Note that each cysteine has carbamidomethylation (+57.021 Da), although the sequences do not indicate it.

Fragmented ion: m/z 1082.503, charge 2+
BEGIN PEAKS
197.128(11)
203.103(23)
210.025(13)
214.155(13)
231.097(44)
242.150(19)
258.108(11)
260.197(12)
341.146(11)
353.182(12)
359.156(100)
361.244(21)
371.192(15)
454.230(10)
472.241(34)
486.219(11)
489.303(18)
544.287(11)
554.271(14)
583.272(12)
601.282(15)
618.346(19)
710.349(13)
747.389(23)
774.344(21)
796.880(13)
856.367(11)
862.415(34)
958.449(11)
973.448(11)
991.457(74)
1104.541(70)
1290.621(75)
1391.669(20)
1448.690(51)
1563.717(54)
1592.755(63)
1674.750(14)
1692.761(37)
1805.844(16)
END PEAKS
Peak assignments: 203.103 a2, 214.155 int QL-CO, 231.097 b2, 242.150 int QL, 258.108 int EQ, 260.197 y2, 341.146 b3-H2O, 353.182 int EQL-H2O, 359.156 b3, 361.244 y3, 371.192 int EQL, 454.230 b4-H2O, 472.241 b4, 486.219 int QLED, 489.303 y4, 583.272 b5-H2O, 601.282 b5, 618.346 y5, 747.389 y6, 856.367 b8-H2O, 862.415 y7, 958.449 y16-H2O^2, 973.448 y8-H2O, 991.457 y8, 1104.541 y9, 1290.621 y10, 1391.669 y11, 1448.690 y12, 1563.717 y13, 1674.750 y14-H2O, 1692.761 y14, 1805.844 y15
Plausible peptides: {"TEQLEDGTWIEDEEQTLK": "firm, 99%"}
Modifications: none
Bonds covered: 15 of 17
From protein: Dihydropyrimidine dehydrogenase [NADP(+)] (PLOB_00007355, A0ABN8QN57)
Position in protein: 409-426
Neutral mass: 2162.991 Da

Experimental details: The specimen is from Porites lobata. Conditions of this sample: material: coral fragment; extract: host S9 post-mitochondrial protein fraction, tryptic digest. The proteins were cleaved with trypsin. The spectra come from Q Exactive, and fragmentation was by HCD.